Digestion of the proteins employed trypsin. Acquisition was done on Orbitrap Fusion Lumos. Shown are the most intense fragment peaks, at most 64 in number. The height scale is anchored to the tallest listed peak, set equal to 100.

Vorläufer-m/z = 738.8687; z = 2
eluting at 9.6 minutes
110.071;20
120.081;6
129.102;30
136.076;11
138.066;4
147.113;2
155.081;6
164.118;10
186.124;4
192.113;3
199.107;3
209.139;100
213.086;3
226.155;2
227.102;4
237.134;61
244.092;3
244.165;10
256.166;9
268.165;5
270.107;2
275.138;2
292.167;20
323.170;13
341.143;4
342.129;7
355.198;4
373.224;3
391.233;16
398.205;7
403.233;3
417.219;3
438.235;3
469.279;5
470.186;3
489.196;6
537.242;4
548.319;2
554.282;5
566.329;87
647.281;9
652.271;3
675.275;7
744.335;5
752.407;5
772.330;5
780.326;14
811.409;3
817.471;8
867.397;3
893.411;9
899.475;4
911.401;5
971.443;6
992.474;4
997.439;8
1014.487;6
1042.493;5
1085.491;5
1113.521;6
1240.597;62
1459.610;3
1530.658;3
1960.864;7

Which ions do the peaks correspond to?
147.113 -> y(1) +K, 244.165 -> y(2) +P, 469.279 -> y(4) +PQ, 566.329 -> y(5) +P, 752.407 -> y(6) +W, 899.475 -> y(7) +F, 1240.597 -> y(10) +PED, 237.134 -> b(2) +HV, 911.401 -> b(7), 129.102 -> y(1)-H2O, 226.155 -> y(2)-H2O, 355.198 -> y(3)-NH3, 209.139 -> a(2), 199.107 -> internal PE-CO, 227.102 -> internal PE, 323.170 -> internal PPQ, 342.129 -> internal PED, 489.196 -> internal PEDF, 675.275 -> internal PEDFW, 772.330 -> internal PEDFWP, 110.071 -> imm(H), 120.081 -> imm(F)

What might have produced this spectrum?
1. HVPEDFWPPQPK [0.99]

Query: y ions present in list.
y1, y2, y4, y5, y6, y7 and y10.

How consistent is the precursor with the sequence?
The calculated value is m/z 738.8672, and the resulting error is +2.1 ppm.

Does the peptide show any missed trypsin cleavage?
No site was missed.